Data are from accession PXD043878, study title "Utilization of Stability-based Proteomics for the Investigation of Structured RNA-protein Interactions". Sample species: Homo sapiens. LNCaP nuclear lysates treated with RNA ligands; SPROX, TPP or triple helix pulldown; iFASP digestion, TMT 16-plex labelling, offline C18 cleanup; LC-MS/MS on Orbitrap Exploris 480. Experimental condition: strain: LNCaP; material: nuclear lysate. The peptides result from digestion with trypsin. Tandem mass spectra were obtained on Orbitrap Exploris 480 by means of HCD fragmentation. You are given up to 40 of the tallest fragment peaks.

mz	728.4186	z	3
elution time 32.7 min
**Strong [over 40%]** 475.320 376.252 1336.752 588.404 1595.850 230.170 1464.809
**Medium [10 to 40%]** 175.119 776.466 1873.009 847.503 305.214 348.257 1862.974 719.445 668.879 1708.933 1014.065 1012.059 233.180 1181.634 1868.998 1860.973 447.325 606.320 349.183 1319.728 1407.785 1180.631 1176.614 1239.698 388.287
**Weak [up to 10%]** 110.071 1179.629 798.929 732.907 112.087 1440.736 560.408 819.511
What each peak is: 175.12: y1 +R | 349.18: y3 +SS | 606.32: y6 +GTV | 1239.70: y10 | 1336.75: y11 +P | 668.88: y11^2+ | 1407.79: y12 +A | 1464.81: y13 +G | 732.91: y13^2+ | 1595.85: y14 +M | 1708.93: y15 +I | 376.25: b1 +[TMTpro]-A | 475.32: b2 +V | 588.40: b3 +I | 719.45: b4 +M | 776.47: b5 +G | 847.50: b6 +A | 1319.73: y11-17 | 348.26: a1 | 447.33: a2 | 560.41: a3 | 819.51: a6 | 112.09: imm. R-17 | 305.21: whole tag
Plausible peptides:
- [TMTpro]-AVIMGAPGSGK[TMTpro]GTVSSR - 99%
Modified residues: a TMTpro tag on the N-terminus and a TMTpro tag on K11; Formula: C81[13C]14H165N23[15N]4O28S; Intensity explained: 73%; Backbone bonds with an ion: 10 of 16; From protein: GTP:AMP phosphotransferase AK3, mitochondrial (AK3, Q9UIJ7); Species: Homo sapiens; Measured neutral mass: 2182.234 Da; Order not fixed by the main ion series: G8-K11, G12-V14